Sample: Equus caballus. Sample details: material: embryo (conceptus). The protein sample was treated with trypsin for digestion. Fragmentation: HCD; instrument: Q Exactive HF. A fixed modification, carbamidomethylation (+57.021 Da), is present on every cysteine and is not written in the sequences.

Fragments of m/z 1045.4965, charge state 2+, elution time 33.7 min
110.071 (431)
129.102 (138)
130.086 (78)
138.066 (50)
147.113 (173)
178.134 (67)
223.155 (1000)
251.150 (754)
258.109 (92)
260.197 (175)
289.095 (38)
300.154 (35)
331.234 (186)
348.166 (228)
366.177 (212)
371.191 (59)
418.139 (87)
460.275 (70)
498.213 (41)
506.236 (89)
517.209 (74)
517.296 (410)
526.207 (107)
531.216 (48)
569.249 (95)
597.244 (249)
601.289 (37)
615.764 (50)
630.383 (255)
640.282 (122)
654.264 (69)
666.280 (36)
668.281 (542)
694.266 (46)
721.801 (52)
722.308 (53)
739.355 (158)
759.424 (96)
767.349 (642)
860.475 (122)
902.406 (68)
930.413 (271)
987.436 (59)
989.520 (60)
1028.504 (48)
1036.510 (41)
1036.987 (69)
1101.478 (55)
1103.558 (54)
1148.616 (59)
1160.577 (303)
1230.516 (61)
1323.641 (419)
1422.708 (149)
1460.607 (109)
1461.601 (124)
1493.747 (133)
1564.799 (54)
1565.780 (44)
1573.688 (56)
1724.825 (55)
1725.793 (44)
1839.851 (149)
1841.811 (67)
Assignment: HIDCAAVYGNETEIGEALK (prob. 99%)
Mods: only the fixed ones
Theoretical neutral mass: 2088.9786 Da
Intensity explained: 90%
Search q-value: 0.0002
Stretches of unproven order: H1-I2
Assigned peaks: 110.071 [imm(H)], 129.102 [y1-H2O], 130.086 [y1-NH3], 147.113 [y1], 223.155 [a2], 251.150 [b2], 258.109 [int(GEA)], 260.197 [y2], 300.154 [int(EIG)], 331.234 [y3], 348.166 [b3-H2O], 366.177 [b3], 371.191 [int(IGEA)], 418.139 [int(DCAA)], 460.275 [y4], 498.213 [a4], 517.296 [y5], 526.207 [b4], 569.249 [a5], 597.244 [b5], 615.764 [b11²⁺], 630.383 [y6], 640.282 [a6], 668.281 [b6], 721.801 [b13-H2O²⁺], 722.308 [b13-H2O²⁺ 13C], 739.355 [a7], 759.424 [y7], 767.349 [b7], 860.475 [y8], 930.413 [b8], 987.436 [b9], 989.520 [y9], 1036.987 [precursor-NH3²⁺], 1101.478 [b10], 1103.558 [y10], 1160.577 [y11], 1230.516 [b11], 1323.641 [y12], 1422.708 [y13], 1460.607 [b13], 1461.601 [b13 13C], 1493.747 [y14], 1573.688 [b14], 1724.825 [y16], 1839.851 [y17]